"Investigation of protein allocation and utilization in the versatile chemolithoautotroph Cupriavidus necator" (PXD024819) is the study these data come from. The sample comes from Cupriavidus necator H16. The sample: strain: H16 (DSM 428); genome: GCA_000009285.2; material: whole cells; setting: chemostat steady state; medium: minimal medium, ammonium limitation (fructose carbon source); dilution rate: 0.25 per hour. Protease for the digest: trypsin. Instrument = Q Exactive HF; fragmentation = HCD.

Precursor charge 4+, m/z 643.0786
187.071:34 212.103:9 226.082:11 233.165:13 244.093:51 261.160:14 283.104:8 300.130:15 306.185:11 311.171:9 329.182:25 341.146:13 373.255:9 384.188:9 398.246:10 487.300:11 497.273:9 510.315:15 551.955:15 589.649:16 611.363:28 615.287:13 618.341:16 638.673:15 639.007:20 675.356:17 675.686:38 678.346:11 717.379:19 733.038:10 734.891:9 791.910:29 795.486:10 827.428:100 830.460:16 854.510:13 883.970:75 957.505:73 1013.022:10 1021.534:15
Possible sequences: {"GEGLGNQFLANIREC[Carbamidomethyl]DAITHVVR": "99%"}
Formula: C109H177N35O35S | Monoisotopic mass: 2568.2867 Da | Error: -0.5 ppm | Bond coverage: 13 of 22 | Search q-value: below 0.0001 | Protein's organism: Cupriavidus necator | Measured neutral mass: 2568.285 Da
Matched peaks: b2+ (187.071); b3-H2O+ (226.082); int FL-CO (233.165); b3+ (244.093); int FL (261.160); int GNQ (300.130); y5++ (306.185); y3+ (373.255); y7++ (398.246); y4+ (510.315); y14+++ (551.955); y15+++ (589.649); y5+ (611.363); y16+++ (638.673); y16+++ 13C (639.007); y11++ (678.346); y12++ (734.891); y13++ (791.910); y7+ (795.486); y14++ (827.428); y15++ (883.970); y16++ (957.505); y17-NH3++ (1013.022); y17++ (1021.534)